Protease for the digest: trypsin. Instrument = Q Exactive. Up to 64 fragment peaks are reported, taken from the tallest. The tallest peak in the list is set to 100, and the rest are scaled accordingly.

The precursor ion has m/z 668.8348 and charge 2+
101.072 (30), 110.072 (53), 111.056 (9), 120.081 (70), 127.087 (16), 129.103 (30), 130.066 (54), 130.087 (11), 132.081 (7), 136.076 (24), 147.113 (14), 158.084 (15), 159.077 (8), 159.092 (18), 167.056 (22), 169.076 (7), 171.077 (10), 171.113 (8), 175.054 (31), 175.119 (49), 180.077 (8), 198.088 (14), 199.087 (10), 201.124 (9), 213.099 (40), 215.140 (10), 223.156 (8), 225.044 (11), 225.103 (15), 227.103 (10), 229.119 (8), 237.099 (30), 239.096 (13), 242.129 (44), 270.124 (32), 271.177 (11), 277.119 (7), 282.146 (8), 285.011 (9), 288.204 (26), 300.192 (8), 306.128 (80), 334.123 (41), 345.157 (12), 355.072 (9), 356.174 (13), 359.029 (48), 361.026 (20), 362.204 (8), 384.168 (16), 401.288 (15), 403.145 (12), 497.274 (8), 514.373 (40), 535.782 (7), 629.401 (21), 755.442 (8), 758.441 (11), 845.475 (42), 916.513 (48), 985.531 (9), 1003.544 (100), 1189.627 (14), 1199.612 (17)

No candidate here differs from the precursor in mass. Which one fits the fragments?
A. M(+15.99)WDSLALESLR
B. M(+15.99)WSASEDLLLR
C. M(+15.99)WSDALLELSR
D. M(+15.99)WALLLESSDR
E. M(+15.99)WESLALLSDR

B; M(+15.99)WSASEDLLLR.

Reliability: near certain
Ions assigned: 175.119 is y1, 288.204 is y2, 401.288 is y3, 514.373 is y4, 629.401 is y5, 758.441 is y6, 845.475 is y7, 916.513 is y8, 1003.544 is y9, 1189.627 is y10, 334.123 is b2, 271.177 is y2-NH3, 985.531 is y9-H2O, 270.124 is b2-CH4SO, 403.145 is b3-H2O, 306.128 is a2, 345.157 is internal WSA, 159.092 is imm W